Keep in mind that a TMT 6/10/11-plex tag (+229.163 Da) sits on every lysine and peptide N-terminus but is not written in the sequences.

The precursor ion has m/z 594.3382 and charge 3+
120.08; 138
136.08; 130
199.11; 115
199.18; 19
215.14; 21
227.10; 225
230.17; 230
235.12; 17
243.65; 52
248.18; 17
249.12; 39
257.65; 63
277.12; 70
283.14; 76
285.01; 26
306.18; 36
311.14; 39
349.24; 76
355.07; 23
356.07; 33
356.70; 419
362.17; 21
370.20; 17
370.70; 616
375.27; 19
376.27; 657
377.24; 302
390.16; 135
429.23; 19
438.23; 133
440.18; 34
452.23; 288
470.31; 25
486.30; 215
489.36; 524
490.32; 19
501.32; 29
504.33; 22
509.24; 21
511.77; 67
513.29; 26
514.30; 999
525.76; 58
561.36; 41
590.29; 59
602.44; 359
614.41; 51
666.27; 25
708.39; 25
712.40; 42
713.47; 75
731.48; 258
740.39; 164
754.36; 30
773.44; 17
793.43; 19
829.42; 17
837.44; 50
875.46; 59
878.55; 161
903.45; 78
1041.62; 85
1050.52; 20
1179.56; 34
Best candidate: FHPEYFELIK
How sure: 0.99
PTMs: only the fixed ones
Theoretical neutral mass: 1779.9965 Da
Error: -2.1 ppm
Precursor neutral mass: 1779.993 Da
Residues whose order the peaks leave open: none
Peaks accounted for: imm. F = 120.08; imm. Y = 136.08; internal PE-CO = 199.11; internal PE = 227.10; whole tag = 230.17; internal HP = 235.12; internal FE-CO = 249.12; b2^2+ = 257.65; internal FE = 277.12; internal YF-CO = 283.14; b3^2+ = 306.18; internal YF = 311.14; a1 = 349.24; b4^2+ = 370.70; y1 = 376.27; b1 = 377.24; internal PEY = 390.16; internal EYF = 440.18; b5^2+ = 452.23; a2 = 486.30; y2 = 489.36; b2 = 514.30; b6^2+ = 525.76; b7^2+ = 590.29; y3 = 602.44; internal PEYFE = 666.27; a4 = 712.40; y4-H2O = 713.47; y4 = 731.48; b4 = 740.39; a5 = 875.46; y5 = 878.55; b5 = 903.45; y6 = 1041.62; b6 = 1050.52; b7 = 1179.56

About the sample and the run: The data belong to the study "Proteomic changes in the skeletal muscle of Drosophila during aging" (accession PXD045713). The material is from Drosophila melanogaster. Conditions of this sample: run type: fraction series; strain: w1118; material: thorax (skeletal muscle), male; mixed conditions: age 1 week and 8 weeks; fraction: 3. Cleaved with trypsin. Spectra from Orbitrap Fusion, fragmentation method HCD.